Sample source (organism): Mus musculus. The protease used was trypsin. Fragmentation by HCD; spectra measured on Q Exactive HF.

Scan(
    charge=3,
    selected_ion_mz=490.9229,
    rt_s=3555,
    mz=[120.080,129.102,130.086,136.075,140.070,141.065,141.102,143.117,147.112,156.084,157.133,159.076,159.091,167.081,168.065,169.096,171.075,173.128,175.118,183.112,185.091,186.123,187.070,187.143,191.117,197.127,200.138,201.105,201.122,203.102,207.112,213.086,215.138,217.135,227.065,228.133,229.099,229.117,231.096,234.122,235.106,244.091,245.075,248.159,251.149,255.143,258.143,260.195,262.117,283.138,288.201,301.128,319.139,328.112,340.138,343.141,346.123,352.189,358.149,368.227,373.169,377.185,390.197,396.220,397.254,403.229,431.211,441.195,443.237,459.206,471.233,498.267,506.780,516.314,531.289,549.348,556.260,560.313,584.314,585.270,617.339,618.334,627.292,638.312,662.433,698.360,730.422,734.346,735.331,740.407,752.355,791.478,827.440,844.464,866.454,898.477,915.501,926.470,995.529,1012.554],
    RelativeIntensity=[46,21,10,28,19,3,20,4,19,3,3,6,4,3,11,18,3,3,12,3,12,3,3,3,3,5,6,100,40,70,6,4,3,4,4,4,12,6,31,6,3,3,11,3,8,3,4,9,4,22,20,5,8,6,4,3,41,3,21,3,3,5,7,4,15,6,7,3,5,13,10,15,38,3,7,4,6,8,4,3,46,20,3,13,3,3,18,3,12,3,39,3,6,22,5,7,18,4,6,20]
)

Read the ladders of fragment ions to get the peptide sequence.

Neutral precursor mass: 1469.747 Da, from m/z 490.9229 at charge 3+.

Stepping through the y ions from the C-terminus, beginning from water plus a proton (19.018):
y1 147.112: +128.094 = K
y2 260.195: +113.083 = L/I
y3 397.254: +137.059 = H
y4 560.313: +163.059 = Y
y5 617.339: +57.026 = G
y6 730.422: +113.083 = L/I
y7 844.464: +114.042 = N
y8 915.501: +71.037 = A
y9 1012.554: +97.053 = P
Delta mass, final y ion to intact peptide (MH+): 458.20 = a gap that this step does not resolve

b series, N-terminal end first, starting from the mass of a proton (1.007):
b2 231.096: +230.089 = a gap, perhaps E + T
b3 346.123: +115.027 = D
b4 459.206: +113.083 = L/I
b5 556.260: +97.054 = P
b6 627.292: +71.032 = A

Sequence with mass gaps: [gap 230.089]DLPANLGYHLK. Leu and Ile weigh the same, so both are written L.

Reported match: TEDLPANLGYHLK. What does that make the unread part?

TE weighs 230.090, for the gap of 230.089.
Total: 1469.751 Da calculated, 1469.747 Da from the precursor.

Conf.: confident
Peak assignments: {"129.102": "y1-H2O", "130.086": "y1-NH3", "136.075": "imm Y", "147.112": "y1", "203.102": "a2", "213.086": "b2-H2O", "231.096": "b2", "260.195": "y2", "283.138": "internal PAN", "328.112": "b3-H2O", "346.123": "b3", "358.149": "internal GYH", "396.220": "internal LPAN", "397.254": "y3", "431.211": "a4", "441.195": "b4-H2O", "459.206": "b4", "471.233": "internal LGYH", "498.267": "y9-NH3²⁺", "506.780": "y9²⁺", "556.260": "b5", "560.313": "y4", "617.339": "y5", "627.292": "b6", "730.422": "y6", "827.440": "y7-NH3", "844.464": "y7", "898.477": "y8-NH3", "915.501": "y8", "995.529": "y9-NH3", "1012.554": "y9"}